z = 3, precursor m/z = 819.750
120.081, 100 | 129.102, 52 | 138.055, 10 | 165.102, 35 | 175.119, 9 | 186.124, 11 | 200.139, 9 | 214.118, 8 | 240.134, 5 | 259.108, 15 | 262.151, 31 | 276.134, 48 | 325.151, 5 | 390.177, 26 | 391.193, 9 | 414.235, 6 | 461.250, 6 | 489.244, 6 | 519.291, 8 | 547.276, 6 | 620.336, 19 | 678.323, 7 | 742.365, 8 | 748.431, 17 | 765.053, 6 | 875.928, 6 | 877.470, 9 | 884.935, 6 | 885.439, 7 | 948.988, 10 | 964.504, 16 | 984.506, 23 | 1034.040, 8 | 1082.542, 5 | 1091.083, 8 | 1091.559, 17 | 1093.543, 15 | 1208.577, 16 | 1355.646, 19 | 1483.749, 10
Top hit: FQNVAKEGVKFDESEKTKESR as its M+1 isotope, 90%
Calculated monoisotopic mass: 2455.2343 Da
Share of listed intensity explained: 78%
Source protein: Endoplasmin (HSP90B1, P14625)
Taxon: Homo sapiens
Fragment ions:
120.081, 100 immonium F | 129.102, 52 ? | 138.055, 10 ? | 165.102, 35 ? | 175.119, 9 y1 | 186.124, 11 int(NV-CO) | 200.139, 9 int(AK) | 214.118, 8 int(NV) | 240.134, 5 ? | 259.108, 15 b2-NH3 | 262.151, 31 y2 | 276.134, 48 b2 | 325.151, 5 ? | 390.177, 26 b3 | 391.193, 9 y3 | 414.235, 6 int(KEGV) | 461.250, 6 a4 | 489.244, 6 b4 | 519.291, 8 y4 | 547.276, 6 y9++ | 620.336, 19 y5 | 678.323, 7 y11++ | 742.365, 8 y12++ | 748.431, 17 y6 | 765.053, 6 ? | 875.928, 6 y15-H2O++ | 877.470, 9 y7 | 884.935, 6 y15++ | 885.439, 7 y15++ isotope | 948.988, 10 y16++ | 964.504, 16 y8 | 984.506, 23 y17++ | 1034.040, 8 y18++ | 1082.542, 5 y19-NH3++ | 1091.083, 8 ? | 1091.559, 17 ? | 1093.543, 15 y9 | 1208.577, 16 y10 | 1355.646, 19 y11 | 1483.749, 10 y12

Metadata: The origin of the sample is Homo sapiens. Sample details: material: peripheral blood mononuclear cells; treatment: untreated control; extract: cytoplasmic proteins; method: LC-MS/MS, Q Exactive. Digest: trypsin. Peptide fragmentation: HCD.